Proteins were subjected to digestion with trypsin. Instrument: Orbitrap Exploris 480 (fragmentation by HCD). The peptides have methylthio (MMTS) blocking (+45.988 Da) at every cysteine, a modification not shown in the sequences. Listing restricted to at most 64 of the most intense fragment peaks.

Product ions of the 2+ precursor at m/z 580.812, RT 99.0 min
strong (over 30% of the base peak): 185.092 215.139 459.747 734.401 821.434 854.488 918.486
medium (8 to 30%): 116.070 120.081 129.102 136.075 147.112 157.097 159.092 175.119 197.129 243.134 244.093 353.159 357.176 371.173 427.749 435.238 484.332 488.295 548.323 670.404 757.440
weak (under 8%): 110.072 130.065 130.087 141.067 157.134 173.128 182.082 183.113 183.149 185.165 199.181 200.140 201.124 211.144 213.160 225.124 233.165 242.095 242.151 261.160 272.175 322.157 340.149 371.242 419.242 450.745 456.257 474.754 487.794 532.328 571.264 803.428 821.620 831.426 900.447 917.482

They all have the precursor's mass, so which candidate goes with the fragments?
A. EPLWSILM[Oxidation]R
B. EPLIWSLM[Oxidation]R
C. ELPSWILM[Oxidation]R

Option: C; peptide: ELPSWILM[Oxidation]R.

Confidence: firm, 99%
Peak assignments: 157.097 [internal-PS-CO] | 159.092 [immonium W] | 175.119 [y1] | 183.149 [internal-LP-CO] | 185.092 [internal-PS] | 211.144 [internal-LP] | 215.139 [a2] | 225.124 [b2-H2O] | 243.134 [b2] | 322.157 [y2] | 353.159 [internal-PSW-H2O] | 371.173 [internal-PSW] | 371.242 [y3-CH4SO] | 427.749 [y7-CH4SO²⁺] | 435.238 [y3] | 450.745 [y7-H2O²⁺] | 459.747 [y7²⁺] | 548.323 [y4] | 670.404 [y5-CH4SO] | 734.401 [y5] | 757.440 [y6-CH4SO] | 803.428 [y6-H2O] | 821.434 [y6] | 854.488 [y7-CH4SO] | 918.486 [y7]